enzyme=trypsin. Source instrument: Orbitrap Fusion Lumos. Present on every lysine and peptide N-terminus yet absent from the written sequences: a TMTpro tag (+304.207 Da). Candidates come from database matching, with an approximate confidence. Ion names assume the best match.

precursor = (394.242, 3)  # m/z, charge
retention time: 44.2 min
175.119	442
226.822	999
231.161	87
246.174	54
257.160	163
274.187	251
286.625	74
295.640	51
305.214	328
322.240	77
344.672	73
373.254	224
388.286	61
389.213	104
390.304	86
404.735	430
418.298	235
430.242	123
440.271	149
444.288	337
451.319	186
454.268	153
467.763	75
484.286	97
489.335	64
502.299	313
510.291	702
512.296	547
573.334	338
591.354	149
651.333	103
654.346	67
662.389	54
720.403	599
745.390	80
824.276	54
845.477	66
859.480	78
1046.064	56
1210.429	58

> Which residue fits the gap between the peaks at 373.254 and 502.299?
Peak-to-peak difference 129.045; matches glutamate (E), residue mass 129.043.

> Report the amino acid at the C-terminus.
It is arginine (R).

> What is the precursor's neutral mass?
1179.704 Da, found by subtracting 1.00728 from the m/z and multiplying the difference by 3.

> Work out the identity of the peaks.
- y1, 175.119
- y2, 274.187
- y3, 373.254
- y4, 502.299
- y5, 573.334
- y6, 720.403
- b1++, 231.161
- b4++, 404.735
- b5++, 454.268
- y2-NH3, 257.160
- y4-H2O, 484.286
- b2-NH3, 591.354
- b3-NH3, 662.389
- tag ion, 305.214

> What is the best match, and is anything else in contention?
RFAEVVR
Match confidence: near certain
Lower-ranked matches: none in contention

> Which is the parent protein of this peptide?
Polyphosphate kinase (ppk, Q6MP55), residues 280 to 286.